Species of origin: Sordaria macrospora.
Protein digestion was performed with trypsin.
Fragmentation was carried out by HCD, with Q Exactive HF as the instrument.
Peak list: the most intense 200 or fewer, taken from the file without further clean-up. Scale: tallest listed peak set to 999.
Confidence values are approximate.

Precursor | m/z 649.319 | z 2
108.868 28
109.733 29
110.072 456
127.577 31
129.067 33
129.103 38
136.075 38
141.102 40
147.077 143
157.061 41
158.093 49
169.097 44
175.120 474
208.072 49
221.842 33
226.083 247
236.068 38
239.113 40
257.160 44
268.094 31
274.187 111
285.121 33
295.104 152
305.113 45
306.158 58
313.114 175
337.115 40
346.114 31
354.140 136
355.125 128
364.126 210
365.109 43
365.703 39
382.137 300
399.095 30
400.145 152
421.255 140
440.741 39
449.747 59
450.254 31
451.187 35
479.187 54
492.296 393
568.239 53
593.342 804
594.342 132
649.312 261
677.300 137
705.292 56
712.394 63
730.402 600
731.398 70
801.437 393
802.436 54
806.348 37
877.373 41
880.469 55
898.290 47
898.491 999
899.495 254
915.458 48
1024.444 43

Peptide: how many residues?
It has 12 residues.

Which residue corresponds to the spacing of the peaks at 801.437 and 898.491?
For a gap of 97.054, the match is proline (P), with residue mass 97.053.

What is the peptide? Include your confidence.
#1 [-17.0265]-QNSSPAHTAFVR (confident)

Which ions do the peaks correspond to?
| m/z | ion |
|---|---|
| 110.072 | imm. H |
| 141.102 | int. PA-CO |
| 158.093 | y1-NH3 |
| 169.097 | int. PA |
| 175.120 | y1 |
| 208.072 | b2-H2O |
| 226.083 | b2 |
| 239.113 | int. HT |
| 257.160 | y2-NH3 |
| 274.187 | y2 |
| 285.121 | a3 |
| 295.104 | b3-H2O |
| 306.158 | int. PAH |
| 313.114 | b3 |
| 365.703 | y6++ |
| 382.137 | b4-H2O |
| 400.145 | b4 |
| 421.255 | y3 |
| 440.741 | y8-H2O++ |
| 449.747 | y8++ |
| 479.187 | b5-H2O |
| 492.296 | y4 |
| 568.239 | b6 |
| 593.342 | y5 |
| 594.342 | y5 13C |
| 677.300 | a7 |
| 705.292 | b7 |
| 712.394 | y6-H2O |
| 730.402 | y6 |
| 801.437 | y7 |
| 802.436 | y7 13C |
| 806.348 | b8 |
| 877.373 | b9 |
| 880.469 | y8-H2O |
| 898.491 | y8 |
| 899.495 | y8 13C |
| 1024.444 | b10 |